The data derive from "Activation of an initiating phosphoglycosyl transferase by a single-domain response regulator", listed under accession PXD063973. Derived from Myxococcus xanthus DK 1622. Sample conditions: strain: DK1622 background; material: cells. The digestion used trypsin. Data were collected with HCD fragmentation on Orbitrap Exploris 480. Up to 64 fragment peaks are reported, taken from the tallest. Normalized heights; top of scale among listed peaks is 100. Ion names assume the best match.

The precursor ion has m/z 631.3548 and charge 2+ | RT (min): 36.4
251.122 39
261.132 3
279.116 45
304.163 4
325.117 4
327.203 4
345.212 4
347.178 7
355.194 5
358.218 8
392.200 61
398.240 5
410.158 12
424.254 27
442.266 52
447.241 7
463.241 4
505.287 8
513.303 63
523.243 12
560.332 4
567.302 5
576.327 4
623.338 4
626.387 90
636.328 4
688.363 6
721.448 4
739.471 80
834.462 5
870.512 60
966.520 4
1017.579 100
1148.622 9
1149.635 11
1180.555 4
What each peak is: 251.122 is internal MF-CO; 279.116 is internal MF; 327.203 is y3-H2O; 345.212 is y3; 358.218 is internal MIL; 392.200 is b3; 410.158 is internal MFM; 424.254 is y4-H2O; 442.266 is y4; 505.287 is internal FMIL; 513.303 is y5; 523.243 is b4; 626.387 is y6; 636.328 is b5; 739.471 is y7; 870.512 is y8; 1017.579 is y9; 1148.622 is y10; 1149.635 is y10 M+1
Ranked matches:
#1 LMFMILAPTPK (confident)
Intensity explained: 90%; Bonds covered: 8 of 10; Precursor neutral mass: 1260.695 Da